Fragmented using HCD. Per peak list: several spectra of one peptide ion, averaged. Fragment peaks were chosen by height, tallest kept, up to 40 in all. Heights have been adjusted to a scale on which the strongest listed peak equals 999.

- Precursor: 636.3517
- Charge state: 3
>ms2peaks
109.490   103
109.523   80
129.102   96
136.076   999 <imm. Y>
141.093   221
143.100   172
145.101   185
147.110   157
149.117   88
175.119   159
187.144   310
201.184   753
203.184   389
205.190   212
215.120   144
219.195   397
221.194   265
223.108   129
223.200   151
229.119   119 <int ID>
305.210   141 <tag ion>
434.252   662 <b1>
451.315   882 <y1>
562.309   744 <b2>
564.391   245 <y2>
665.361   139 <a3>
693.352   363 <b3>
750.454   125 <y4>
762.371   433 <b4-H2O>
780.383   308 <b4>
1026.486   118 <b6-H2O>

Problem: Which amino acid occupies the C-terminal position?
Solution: That is lysine (K).

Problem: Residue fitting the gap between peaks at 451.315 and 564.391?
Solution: The two peaks differ by 113.076; this matches leucine or isoleucine (L/I), residue mass 113.084.

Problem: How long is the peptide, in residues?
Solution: 11 amino acid residues.

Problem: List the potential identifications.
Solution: [+304.2054]-EQMSYTIDALK[+304.2054]
Certainty: near certain, 99%

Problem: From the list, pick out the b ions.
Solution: b1, b2, b3 and b4.

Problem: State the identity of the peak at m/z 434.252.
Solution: Ion: b1. m/z: 434.252. Corresponds to the first residue (E), charge 1+.